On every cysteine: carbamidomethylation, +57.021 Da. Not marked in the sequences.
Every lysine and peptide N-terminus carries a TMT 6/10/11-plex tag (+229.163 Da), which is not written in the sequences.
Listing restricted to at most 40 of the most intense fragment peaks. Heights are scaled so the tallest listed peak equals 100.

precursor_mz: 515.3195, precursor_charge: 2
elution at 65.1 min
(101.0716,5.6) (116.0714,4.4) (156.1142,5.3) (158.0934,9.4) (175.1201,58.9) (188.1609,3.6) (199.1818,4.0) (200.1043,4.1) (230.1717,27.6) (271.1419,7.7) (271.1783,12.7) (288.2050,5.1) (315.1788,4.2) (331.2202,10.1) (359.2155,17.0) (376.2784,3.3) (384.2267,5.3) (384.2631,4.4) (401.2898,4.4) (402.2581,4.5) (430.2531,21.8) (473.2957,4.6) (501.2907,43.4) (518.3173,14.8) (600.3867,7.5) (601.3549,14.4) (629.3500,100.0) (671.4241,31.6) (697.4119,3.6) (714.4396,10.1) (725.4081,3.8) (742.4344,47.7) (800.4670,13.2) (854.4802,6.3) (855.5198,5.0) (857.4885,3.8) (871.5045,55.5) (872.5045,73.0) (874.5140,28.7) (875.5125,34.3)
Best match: EAAQLIR (confidence 0.99)
Modifications: only the fixed ones
Monoisotopic mass: 1028.6181 Da
Explained intensity: 64%
Cleavages seen: 6 of 6
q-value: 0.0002
Organism: Desulfitobacterium hafniense
Precursor neutral mass: 1028.624 Da
Residues whose order the peaks leave open: none
Fragment matches:
(101.0716,5.6)(Imm-Q) (116.0714,4.4)(unassigned) (156.1142,5.3)(unassigned) (158.0934,9.4)(y1-NH3) (175.1201,58.9)(y1) (188.1609,3.6)(unassigned) (199.1818,4.0)(unassigned) (200.1043,4.1)(int(AQ)) (230.1717,27.6)(cleaved tag) (271.1419,7.7)(int(AAQ)) (271.1783,12.7)(y2-NH3) (288.2050,5.1)(y2) (315.1788,4.2)(unassigned) (331.2202,10.1)(a1) (359.2155,17.0)(b1) (376.2784,3.3)(unassigned) (384.2267,5.3)(int(AAQL)) (384.2631,4.4)(y3-NH3) (401.2898,4.4)(y3) (402.2581,4.5)(a2) (430.2531,21.8)(b2) (473.2957,4.6)(a3) (501.2907,43.4)(b3) (518.3173,14.8)(unassigned) (600.3867,7.5)(y5) (601.3549,14.4)(a4) (629.3500,100.0)(b4) (671.4241,31.6)(y6) (697.4119,3.6)(unassigned) (714.4396,10.1)(a5) (725.4081,3.8)(b5-NH3) (742.4344,47.7)(b5) (800.4670,13.2)(unassigned) (854.4802,6.3)(unassigned) (855.5198,5.0)(b6) (857.4885,3.8)(unassigned) (871.5045,55.5)(unassigned) (872.5045,73.0)(unassigned) (874.5140,28.7)(unassigned) (875.5125,34.3)(unassigned)

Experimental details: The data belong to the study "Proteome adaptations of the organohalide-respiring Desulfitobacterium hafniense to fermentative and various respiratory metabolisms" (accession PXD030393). Organism of origin: Desulfitobacterium hafniense DCB-2. Sample details: strain: DCB-2; material: cells; extract: OFF-Gel peptide fraction; fraction: 07. Peptides were produced with trypsin as the protease. How were the spectra acquired? On Orbitrap Fusion Lumos, using HCD.